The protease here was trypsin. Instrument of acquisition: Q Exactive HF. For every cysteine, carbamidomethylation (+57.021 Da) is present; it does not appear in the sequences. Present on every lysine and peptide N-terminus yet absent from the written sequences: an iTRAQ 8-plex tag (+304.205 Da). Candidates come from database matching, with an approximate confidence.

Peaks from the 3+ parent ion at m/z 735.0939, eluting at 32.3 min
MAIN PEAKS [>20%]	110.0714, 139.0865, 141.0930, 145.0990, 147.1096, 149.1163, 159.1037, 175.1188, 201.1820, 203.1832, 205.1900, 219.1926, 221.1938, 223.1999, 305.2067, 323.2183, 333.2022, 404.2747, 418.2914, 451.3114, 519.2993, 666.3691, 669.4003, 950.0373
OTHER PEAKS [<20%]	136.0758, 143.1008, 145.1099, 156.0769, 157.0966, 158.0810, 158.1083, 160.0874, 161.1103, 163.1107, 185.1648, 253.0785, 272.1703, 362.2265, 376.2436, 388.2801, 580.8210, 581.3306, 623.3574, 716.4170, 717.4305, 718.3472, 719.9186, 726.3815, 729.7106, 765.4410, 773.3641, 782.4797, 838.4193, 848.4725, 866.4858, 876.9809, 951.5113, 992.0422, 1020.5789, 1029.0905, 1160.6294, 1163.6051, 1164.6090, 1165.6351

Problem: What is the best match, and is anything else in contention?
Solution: VDFVTPANKGDK (confidence 99%)

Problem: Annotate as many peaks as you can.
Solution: 451.3114 [y1 +K], 623.3574 [y3 +GD], 669.4003 [y7²⁺], 719.9186 [y8²⁺ +T], 404.2747 [b1 +V], 519.2993 [b2 +D], 666.3691 [b3 +F], 765.4410 [b4 +V], 866.4858 [b5 +T], 876.9809 [b11²⁺], 848.4725 [b5-H2O], 305.2067 [intact tag]